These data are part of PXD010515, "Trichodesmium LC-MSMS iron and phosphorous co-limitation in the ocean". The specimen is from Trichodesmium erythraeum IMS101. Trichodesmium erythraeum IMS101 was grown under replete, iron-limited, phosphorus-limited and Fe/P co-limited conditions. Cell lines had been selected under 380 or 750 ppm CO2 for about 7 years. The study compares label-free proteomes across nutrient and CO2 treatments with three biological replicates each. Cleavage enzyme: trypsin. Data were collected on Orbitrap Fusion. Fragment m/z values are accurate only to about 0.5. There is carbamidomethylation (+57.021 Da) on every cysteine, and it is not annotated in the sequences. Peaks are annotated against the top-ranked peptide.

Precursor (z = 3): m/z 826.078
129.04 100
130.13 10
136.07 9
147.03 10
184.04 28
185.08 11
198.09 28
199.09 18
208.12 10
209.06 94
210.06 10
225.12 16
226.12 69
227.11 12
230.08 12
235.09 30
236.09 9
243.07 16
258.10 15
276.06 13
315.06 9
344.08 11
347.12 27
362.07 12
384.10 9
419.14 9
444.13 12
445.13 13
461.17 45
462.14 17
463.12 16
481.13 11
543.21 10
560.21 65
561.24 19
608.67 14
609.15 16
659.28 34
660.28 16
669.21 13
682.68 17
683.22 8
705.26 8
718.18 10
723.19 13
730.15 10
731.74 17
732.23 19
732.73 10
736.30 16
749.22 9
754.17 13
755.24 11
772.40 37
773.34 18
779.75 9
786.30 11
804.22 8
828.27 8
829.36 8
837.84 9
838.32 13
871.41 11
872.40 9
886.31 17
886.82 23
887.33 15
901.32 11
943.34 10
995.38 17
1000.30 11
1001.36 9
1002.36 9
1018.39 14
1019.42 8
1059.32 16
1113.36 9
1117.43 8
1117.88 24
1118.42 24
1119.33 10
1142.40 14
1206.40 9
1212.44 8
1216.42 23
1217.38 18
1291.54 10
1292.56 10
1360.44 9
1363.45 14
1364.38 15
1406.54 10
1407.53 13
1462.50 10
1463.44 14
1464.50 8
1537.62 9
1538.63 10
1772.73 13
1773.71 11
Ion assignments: 129.04: y1-H2O, 136.07: Y immonium, 147.03: y1, 225.12: b2-H2O, 226.12: b2-NH3, 243.07: b2, 258.10: y2-H2O, 276.06: y2, 347.12: y3, 444.13: y4-NH3, 461.17: y4, 462.14: y4 iso1, 543.21: y5-NH3, 560.21: y5, 561.24: y5 iso1, 659.28: y6, 660.28: y6 iso1, 705.26: b6, 772.40: y7, 773.34: y7 iso1, 838.32: y15++, 871.41: y8, 886.31: y16++, 1018.39: y18++ or y9, 1117.43: y20++, 1291.54: y12, 1292.56: y12 iso1, 1537.62: y14, 1538.63: y14 iso1
Top candidate: NKPTYTPHMDTGDFVIVVNAEK
Probability correct: 99%
Modifications: none
Explained intensity: 40%
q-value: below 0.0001
Protein: Large ribosomal subunit protein uL13 (rplM, Q110D4)
Precursor neutral mass: 2475.212 Da